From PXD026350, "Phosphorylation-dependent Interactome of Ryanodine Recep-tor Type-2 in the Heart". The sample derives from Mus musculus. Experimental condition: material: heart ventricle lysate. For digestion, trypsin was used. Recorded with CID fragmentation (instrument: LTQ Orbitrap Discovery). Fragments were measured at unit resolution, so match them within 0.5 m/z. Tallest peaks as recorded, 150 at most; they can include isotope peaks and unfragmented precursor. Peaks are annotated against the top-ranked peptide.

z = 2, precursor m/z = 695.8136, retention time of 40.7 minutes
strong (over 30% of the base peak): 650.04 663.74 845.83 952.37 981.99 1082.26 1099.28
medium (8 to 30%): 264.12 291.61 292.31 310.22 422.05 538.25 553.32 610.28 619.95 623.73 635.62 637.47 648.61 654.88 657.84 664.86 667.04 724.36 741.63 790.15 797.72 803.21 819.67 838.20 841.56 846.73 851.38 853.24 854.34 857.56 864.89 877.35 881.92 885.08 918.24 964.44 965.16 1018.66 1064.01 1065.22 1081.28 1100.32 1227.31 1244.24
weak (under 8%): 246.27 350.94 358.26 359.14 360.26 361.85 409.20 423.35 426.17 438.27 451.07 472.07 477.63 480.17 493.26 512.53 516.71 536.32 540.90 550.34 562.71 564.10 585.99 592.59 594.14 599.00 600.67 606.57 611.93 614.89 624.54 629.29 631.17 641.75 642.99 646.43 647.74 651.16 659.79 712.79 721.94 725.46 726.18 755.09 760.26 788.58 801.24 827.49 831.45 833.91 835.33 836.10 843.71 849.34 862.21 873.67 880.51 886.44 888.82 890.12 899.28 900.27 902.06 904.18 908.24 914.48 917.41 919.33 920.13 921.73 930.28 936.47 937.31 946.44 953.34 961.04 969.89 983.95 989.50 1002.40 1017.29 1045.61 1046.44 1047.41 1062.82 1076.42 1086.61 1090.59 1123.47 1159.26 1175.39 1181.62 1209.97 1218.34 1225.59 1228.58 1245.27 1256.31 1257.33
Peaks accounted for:
m/z 264.12: a(2)
m/z 310.22: y(2)
m/z 409.20: y(3)
m/z 538.25: y(4)
m/z 553.32: b(4)
m/z 623.73: y(9)^2
m/z 650.04: b(5)-NH3
m/z 651.16: b(5)-NH3 M+1
m/z 667.04: b(5)
m/z 724.36: y(5)
m/z 725.46: y(5) M+1
m/z 838.20: y(6)
m/z 853.24: b(6)
m/z 854.34: b(6) M+1
m/z 952.37: y(7)
m/z 953.34: y(7) M+1
m/z 965.16: b(7)-NH3
m/z 981.99: b(7)
m/z 1081.28: b(8)
m/z 1082.26: y(8)-NH3
m/z 1099.28: y(8)
m/z 1100.32: y(8) M+1
m/z 1227.31: b(9)-NH3
m/z 1244.24: b(9)
m/z 1245.27: b(9) M+1
Possible sequences:
1. (+57.02)-SFM(+15.99)NNWEVYK (prob. 80%)